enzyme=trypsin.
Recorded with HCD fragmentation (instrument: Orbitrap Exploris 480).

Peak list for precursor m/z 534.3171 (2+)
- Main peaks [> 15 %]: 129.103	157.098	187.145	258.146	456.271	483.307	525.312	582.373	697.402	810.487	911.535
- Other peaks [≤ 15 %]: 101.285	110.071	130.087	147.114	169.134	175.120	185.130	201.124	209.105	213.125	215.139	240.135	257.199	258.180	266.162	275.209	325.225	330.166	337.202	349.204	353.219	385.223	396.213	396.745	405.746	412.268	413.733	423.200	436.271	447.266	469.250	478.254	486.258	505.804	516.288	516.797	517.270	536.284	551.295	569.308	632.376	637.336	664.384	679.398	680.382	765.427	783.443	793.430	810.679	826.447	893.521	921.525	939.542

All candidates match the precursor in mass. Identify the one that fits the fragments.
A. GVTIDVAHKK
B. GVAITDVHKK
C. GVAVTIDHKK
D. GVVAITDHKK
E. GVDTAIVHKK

GVTIDVAHKK, labeled A.

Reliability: secure, 99%
Fragment ions: 110.071 = imm. H | 129.103 = a2 | 130.087 = y1-NH3 | 147.114 = y1 | 157.098 = b2 | 187.145 = int TI-CO | 201.124 = int VT | 209.105 = int AH | 215.139 = int TI | 240.135 = b3-H2O | 257.199 = y2-H2O | 258.146 = b3 | 258.180 = y2-NH3 | 266.162 = int HK | 275.209 = y2 | 330.166 = int TID | 337.202 = int AHK | 349.204 = y6^2 | 353.219 = b4-H2O | 396.745 = y7-H2O^2 | 405.746 = y7^2 | 412.268 = y3 | 423.200 = int DVAH | 436.271 = int VAHK | 447.266 = y8-H2O^2 | 456.271 = y8^2 | 483.307 = y4 | 486.258 = b5 | 505.804 = y9^2 | 525.312 = precursor-H2O^2 | 582.373 = y5 | 679.398 = y6-H2O | 680.382 = y6-NH3 | 697.402 = y6 | 765.427 = a8 | 793.430 = b8 | 810.487 = y7 | 893.521 = y8-H2O | 911.535 = y8 | 921.525 = b9